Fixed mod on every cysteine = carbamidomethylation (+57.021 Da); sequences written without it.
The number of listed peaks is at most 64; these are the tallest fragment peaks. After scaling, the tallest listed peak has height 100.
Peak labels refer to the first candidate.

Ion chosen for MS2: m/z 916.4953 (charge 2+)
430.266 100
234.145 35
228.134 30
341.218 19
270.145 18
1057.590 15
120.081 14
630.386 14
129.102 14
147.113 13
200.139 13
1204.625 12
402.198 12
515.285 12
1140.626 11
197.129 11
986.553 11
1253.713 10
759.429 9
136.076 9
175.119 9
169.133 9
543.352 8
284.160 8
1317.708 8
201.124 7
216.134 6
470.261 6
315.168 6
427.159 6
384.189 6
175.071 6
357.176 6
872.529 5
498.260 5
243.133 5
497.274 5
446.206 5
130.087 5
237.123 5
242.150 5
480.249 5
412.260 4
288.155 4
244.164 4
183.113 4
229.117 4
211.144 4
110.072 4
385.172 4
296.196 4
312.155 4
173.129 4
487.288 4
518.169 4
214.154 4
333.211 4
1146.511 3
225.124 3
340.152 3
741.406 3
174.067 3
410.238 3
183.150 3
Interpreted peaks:
y1 +K	147.113
y2 +S	234.145
y3 +V	333.211
y4 +P	430.266
y5 +L	543.352
y6 +S	630.386
y7 +E	759.429
y9 +NL	986.553
y10 +A	1057.590
y11 +M[+15.9949]	1204.625
y12 +L	1317.708
b2 +SS	175.071
b3 +I	288.155
b4 +N	402.198
b5 +L	515.285
y1-H2O	129.102
y1-NH3	130.087
y2-H2O	216.134
y4-H2O	412.260
y11-CH4SO	1140.626
y12-CH4SO	1253.713
b3-H2O	270.145
b4-H2O	384.189
b4-NH3	385.172
b5-H2O	497.274
b5-NH3	498.260
a5	487.288
internal-PV-CO	169.133
internal-SI-CO	173.129
internal-SI-H2O	183.113
internal-LP-CO	183.150
internal-PV	197.129
internal-IN-CO	200.139
internal-SI	201.124
internal-LP	211.144
internal-LE-H2O	225.124
internal-IN	228.134
internal-LE	243.133
internal-PVS	284.160
internal-SIN	315.168
internal-INL	341.218
internal-NLE	357.176
internal-LM[+15.9949]AN	446.206
Peptide call: SSINLLM[+15.9949]ANLESLPVSK - almost certain
Modified residues: oxidation on M7
Molecular formula: C79H138N20O27S
Monoisotopic mass: 1830.9761 Da
Error: -0.0 ppm
Backbone bonds with an ion: 14 of 16
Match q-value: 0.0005
Order taken from the database: N9-L10

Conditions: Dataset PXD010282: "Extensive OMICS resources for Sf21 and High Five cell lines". Species listed for the study: Spodoptera frugiperda and Trichoplusia ni. The enzyme used for digestion was trypsin. Multiply charged fragments may be listed at their singly charged m/z, since the data were charge-deconvoluted.